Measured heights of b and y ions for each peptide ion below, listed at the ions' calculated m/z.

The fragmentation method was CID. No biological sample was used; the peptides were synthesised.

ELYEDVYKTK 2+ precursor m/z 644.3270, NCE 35
BEGIN PEAKS
[243.134,102] <b2>
[248.160,169] <y2>
[376.255,134] <y3>
[377.211,32] <y6²⁺>
[406.197,43] <b3>
[441.732,26] <y7²⁺>
[520.750,6] <b8²⁺>
[523.264,999] <y8²⁺>
[535.240,39] <b4>
[539.319,448] <y4>
[571.274,28] <b9²⁺>
[579.806,412] <y9²⁺>
[638.387,219] <y5>
[650.267,17] <b5>
[749.335,101] <b6>
[753.414,659] <y6>
[882.457,579] <y7>
[912.399,80] <b7>
[1040.494,29] <b8>
[1045.520,784] <y8>
[1141.541,123] <b9>
[1158.604,8] <y9>
END PEAKS

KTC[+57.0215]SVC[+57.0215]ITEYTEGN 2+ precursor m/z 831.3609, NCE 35
BEGIN PEAKS
[319.125,66] <y3>
[390.181,32] <b3>
[420.173,217] <y4>
[425.202,7] <b7²⁺>
[477.213,49] <b4>
[540.247,18] <b9²⁺>
[576.281,595] <b5>
[583.236,410] <y5>
[621.778,36] <b10²⁺>
[672.302,88] <b11²⁺>
[712.278,219] <y6>
[736.312,334] <b6>
[736.823,334] <b12²⁺>
[765.334,390] <b13²⁺>
[813.326,999] <y7>
[849.396,996] <b7>
[926.410,110] <y8>
[950.443,459] <b8>
[1079.486,818] <b9>
[1086.441,494] <y9>
[1185.509,35] <y10>
[1242.549,742] <b10>
[1272.541,48] <y11>
[1343.597,363] <b11>
[1432.572,29] <y12>
[1472.640,140] <b12>
[1529.661,20] <b13>
[1533.620,2] <y13>
END PEAKS

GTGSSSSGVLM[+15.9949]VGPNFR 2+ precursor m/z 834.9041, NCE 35
BEGIN PEAKS
[303.130,1] <b4>
[322.187,23] <y2>
[390.162,5] <b5>
[436.230,23] <y3>
[475.250,5] <y8²⁺>
[477.194,7] <b6>
[533.283,491] <y4>
[564.226,26] <b7>
[590.305,999] <y5>
[596.811,15] <y11²⁺>
[621.247,11] <b8>
[640.327,17] <y12²⁺>
[683.843,165] <y13²⁺>
[689.373,414] <y6>
[720.316,72] <b9>
[727.359,31] <y14²⁺>
[755.870,56] <y15²⁺>
[806.393,16] <y16²⁺>
[836.408,3] <y7>
[949.492,581] <y8>
[980.435,100] <b11>
[1048.561,43] <y9>
[1079.504,301] <b12>
[1105.582,234] <y10>
[1136.525,178] <b13>
[1192.614,159] <y11>
[1233.578,2] <b14>
[1279.646,88] <y12>
[1347.621,49] <b15>
[1366.678,37] <y13>
[1453.710,2] <y14>
[1494.689,53] <b16>
[1510.732,2] <y15>
END PEAKS

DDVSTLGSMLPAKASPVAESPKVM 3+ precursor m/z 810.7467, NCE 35
BEGIN PEAKS
[231.061,2] <b2>
[237.641,1] <y4²⁺>
[249.127,9] <y2>
[281.157,1] <y5²⁺>
[330.130,33] <b3>
[377.222,10] <y3>
[381.197,8] <y7²⁺>
[417.162,19] <b4>
[430.731,2] <y8²⁺>
[474.274,49] <y4>
[479.257,118] <y9²⁺>
[518.209,12] <b5>
[522.773,23] <y10²⁺>
[558.292,4] <y11²⁺>
[561.307,70] <y5>
[622.339,28] <y12²⁺>
[631.293,96] <b6>
[657.858,15] <y13²⁺>
[658.332,20] <b13²⁺>
[688.315,46] <b7>
[690.349,96] <y6>
[693.850,67] <b14²⁺>
[706.384,243] <y14²⁺>
[737.366,262] <b15²⁺>
[761.386,180] <y7>
[762.926,125] <y15²⁺>
[775.347,32] <b8>
[828.447,62] <y16²⁺>
[835.427,78] <b17²⁺>
[860.455,35] <y8>
[870.945,96] <b18²⁺>
[871.963,199] <y17²⁺>
[900.473,999] <y18²⁺>
[906.387,33] <b9>
[935.467,116] <b19²⁺>
[957.507,631] <y9>
[978.983,109] <b20²⁺>
[1007.539,175] <y20²⁺>
[1019.471,111] <b10>
[1044.539,40] <y10>
[1051.055,548] <y21²⁺>
[1091.557,120] <b22²⁺>
[1100.589,40] <y22²⁺>
[1115.577,21] <y11>
[1116.524,12] <b11>
[1141.091,575] <b23²⁺>
[1158.103,5] <y23²⁺>
[1187.561,8] <b12>
[1243.672,4] <y12>
[1314.709,1] <y13>
[1315.656,4] <b13>
[1386.693,14] <b14>
[1411.761,2] <y14>
[1473.725,78] <b15>
[1524.845,1] <y15>
[1655.886,1] <y16>
[1669.847,2] <b17>
[1740.884,1] <b18>
[1742.918,1] <y17>
[1799.939,1] <y18>
[1869.926,1] <b19>
[1956.958,1] <b20>
END PEAKS

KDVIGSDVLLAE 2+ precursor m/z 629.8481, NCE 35
BEGIN PEAKS
[219.098,284] <y2>
[244.129,15] <b2>
[332.182,110] <y3>
[343.198,59] <b3>
[358.185,2] <b7²⁺>
[407.719,3] <b8²⁺>
[445.266,67] <y4>
[456.282,162] <b4>
[464.261,30] <b9²⁺>
[513.303,39] <b5>
[520.803,244] <b10²⁺>
[544.334,22] <y5>
[556.322,822] <b11²⁺>
[600.335,67] <b6>
[659.361,31] <y6>
[715.362,34] <b7>
[746.393,15] <y7>
[803.415,129] <y8>
[814.430,153] <b8>
[916.499,95] <y9>
[927.515,401] <b9>
[1015.567,9] <y10>
[1040.599,999] <b10>
[1111.636,308] <b11>
[1130.594,6] <y11>
END PEAKS